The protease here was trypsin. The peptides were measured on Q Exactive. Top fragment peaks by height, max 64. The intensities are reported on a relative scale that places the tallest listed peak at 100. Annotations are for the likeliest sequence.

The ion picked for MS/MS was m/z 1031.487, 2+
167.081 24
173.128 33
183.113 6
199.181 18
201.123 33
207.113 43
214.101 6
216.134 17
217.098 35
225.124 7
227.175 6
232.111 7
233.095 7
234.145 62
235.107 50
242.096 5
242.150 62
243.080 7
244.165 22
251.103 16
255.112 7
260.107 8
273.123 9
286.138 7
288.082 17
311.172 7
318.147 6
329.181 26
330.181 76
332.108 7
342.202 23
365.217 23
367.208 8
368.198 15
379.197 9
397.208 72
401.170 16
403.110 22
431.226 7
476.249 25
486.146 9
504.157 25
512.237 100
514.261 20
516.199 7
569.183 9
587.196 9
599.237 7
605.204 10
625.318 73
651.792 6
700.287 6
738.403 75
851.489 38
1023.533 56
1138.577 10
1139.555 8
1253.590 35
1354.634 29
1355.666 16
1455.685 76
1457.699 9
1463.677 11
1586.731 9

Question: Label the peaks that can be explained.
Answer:
- 173.128: SL-CO internal
- 183.113: SL-H2O internal
- 199.181: IL-CO internal
- 201.123: SL internal
- 207.113: a2
- 216.134: y2-H2O
- 217.098: b2-H2O
- 227.175: IL internal
- 232.111: QM-CO internal
- 233.095: MT internal
- 234.145: y2
- 235.107: b2
- 242.150: LQ internal
- 251.103: YS internal
- 260.107: QM internal
- 286.138: GDI internal
- 288.082: DDG internal
- 311.172: SLQ-H2O internal
- 329.181: SLQ internal
- 330.181: b3-H2O
- 332.108: TDD internal
- 342.202: DIL internal
- 379.197: y3-H2O
- 397.208: y3
- 401.170: DGDI internal
- 403.110: DDGD internal
- 476.249: b4
- 512.237: y4
- 625.318: y5
- 738.403: y6
- 851.489: y7
- 1023.533: y9
- 1138.577: y10
- 1253.590: y11
- 1354.634: y12
- 1455.685: y13
- 1586.731: y14

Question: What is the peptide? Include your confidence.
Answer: FSLQMTTDDGDILLDYSK
Estimated confidence: 99%

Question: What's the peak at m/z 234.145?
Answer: m/z 234.145 corresponds to y2, i.e. the last 2 residues (SK), charge 1+.